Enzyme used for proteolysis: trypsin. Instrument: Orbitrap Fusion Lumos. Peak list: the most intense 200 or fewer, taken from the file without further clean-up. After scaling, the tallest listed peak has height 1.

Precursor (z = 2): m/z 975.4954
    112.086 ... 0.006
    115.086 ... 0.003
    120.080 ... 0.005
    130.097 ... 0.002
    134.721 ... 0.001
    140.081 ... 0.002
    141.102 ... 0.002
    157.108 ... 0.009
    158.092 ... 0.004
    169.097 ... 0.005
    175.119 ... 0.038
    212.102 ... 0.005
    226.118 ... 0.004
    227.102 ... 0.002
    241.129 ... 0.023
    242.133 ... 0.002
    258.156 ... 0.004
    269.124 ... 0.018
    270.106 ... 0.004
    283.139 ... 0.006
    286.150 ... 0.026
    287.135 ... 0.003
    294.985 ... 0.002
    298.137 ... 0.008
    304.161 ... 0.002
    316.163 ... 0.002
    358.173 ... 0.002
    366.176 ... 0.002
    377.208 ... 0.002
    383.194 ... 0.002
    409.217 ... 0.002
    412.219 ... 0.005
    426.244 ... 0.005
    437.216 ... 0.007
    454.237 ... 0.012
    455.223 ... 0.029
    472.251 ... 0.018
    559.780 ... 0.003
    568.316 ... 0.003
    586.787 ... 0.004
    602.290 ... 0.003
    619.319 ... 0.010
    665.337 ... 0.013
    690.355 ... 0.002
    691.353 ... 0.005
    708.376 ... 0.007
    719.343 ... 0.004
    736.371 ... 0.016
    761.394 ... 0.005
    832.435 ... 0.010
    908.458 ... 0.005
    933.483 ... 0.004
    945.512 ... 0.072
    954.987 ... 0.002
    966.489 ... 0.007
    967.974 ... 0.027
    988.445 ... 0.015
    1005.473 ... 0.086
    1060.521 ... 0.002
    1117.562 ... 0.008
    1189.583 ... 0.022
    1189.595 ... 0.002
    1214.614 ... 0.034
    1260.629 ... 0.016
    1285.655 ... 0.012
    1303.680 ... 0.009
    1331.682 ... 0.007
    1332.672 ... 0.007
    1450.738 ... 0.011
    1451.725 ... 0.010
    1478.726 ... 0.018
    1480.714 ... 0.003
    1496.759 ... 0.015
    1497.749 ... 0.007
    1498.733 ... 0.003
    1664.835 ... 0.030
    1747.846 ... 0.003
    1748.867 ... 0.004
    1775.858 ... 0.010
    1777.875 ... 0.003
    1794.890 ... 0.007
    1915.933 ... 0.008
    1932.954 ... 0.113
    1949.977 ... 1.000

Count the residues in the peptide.
It contains 19 residues.

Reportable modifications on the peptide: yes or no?
No modification to report.

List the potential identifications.
REPAPNAPGDIAAAFPAER
Conf.: 99%
Other possibilities: n/a

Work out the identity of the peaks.
imm(R-NH3) = 112.086; imm(F) = 120.080; y1-H2O = 157.108; y1-NH3 = 158.092; y1 = 175.119; internal-APG = 226.118; a2 = 258.156; b2-NH3 = 269.124; internal-PGD = 270.106; internal-APN = 283.139; b2 = 286.150; y2-NH3 = 287.135; internal-EPA = 298.137; y2 = 304.161; internal-AFP = 316.163; y3-NH3 = 358.173; b3-NH3 = 366.176; internal-PGDI = 383.194; a4 = 426.244; b4-NH3 = 437.216; b4 = 454.237; y4-NH3 = 455.223; y4 = 472.251; b11++ = 559.780; b12-NH3++ = 586.787; y5-NH3 = 602.290; y5 = 619.319; b6 = 665.337; y6 = 690.355; y14-H2O++ = 691.353; a7 = 708.376; b7-NH3 = 719.343; b7 = 736.371; y7 = 761.394; y8 = 832.435; y9 = 945.512; p-H2O++ = 966.489; b10-NH3 = 988.445; b10 = 1005.473; y11 = 1117.562; b12 = 1189.583; y12 = 1214.614; b13 = 1260.629; y13 = 1285.655; a14 = 1303.680; b14 = 1331.682; a15 = 1450.738; b15 = 1478.726; y15 = 1496.759; y17 = 1664.835; b18 = 1775.858; p = 1949.977

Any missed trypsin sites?
1 (after R1).

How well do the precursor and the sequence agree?
By calculation the m/z is 975.4950, which means an error of +0.4 ppm.

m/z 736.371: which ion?
Peak m/z 736.371 -> b7: the first 7 residues (REPAPNA), charge 1+.